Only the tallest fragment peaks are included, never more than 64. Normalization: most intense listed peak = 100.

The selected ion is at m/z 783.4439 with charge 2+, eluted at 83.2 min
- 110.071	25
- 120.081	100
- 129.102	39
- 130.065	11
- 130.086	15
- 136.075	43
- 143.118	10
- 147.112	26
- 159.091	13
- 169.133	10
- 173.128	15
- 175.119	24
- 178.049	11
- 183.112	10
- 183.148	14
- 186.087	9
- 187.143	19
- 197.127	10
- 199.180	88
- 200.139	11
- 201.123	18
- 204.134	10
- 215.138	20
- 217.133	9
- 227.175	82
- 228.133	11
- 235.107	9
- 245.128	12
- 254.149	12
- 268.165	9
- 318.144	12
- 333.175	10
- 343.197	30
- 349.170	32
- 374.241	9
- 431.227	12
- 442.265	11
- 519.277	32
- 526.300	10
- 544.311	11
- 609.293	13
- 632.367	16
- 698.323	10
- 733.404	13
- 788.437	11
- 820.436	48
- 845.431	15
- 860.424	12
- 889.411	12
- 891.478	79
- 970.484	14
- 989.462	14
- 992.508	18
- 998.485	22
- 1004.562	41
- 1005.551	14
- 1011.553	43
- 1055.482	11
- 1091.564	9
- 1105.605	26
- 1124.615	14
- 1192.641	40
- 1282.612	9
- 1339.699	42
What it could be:
1. ILFSTIASTIGISDK, secure, 99%
Theoretical neutral mass: 1564.8712 Da
Error: +1.3 ppm
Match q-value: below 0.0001
From protein: Ebony (100679908, A0A7M7GEG5)
Location: 560-574
Neutral mass: 1564.873 Da
Order taken from the database: G11-I12, S13-D14
Fragment matches: {"147.112": "y1", "349.170": "y3", "519.277": "y5", "632.367": "y6", "733.404": "y7", "820.436": "y8", "891.478": "y9", "1004.562": "y10", "1105.605": "y11", "1192.641": "y12", "1339.699": "y13", "227.175": "b2", "374.241": "b3", "129.102": "y1-H2O", "130.086": "y1-NH3", "544.311": "b5-H2O", "199.180": "a2", "173.128": "internal IS-CO", "183.112": "internal IS-H2O", "187.143": "internal TI-CO", "197.127": "internal TI-H2O", "201.123": "internal IS", "215.138": "internal TI", "235.107": "internal FS", "120.081": "imm(F)"}

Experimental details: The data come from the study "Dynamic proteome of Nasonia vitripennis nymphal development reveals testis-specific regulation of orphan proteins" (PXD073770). The material is from Nasonia vitripennis. Digestion was done with trypsin. Data were collected on Q Exactive HF.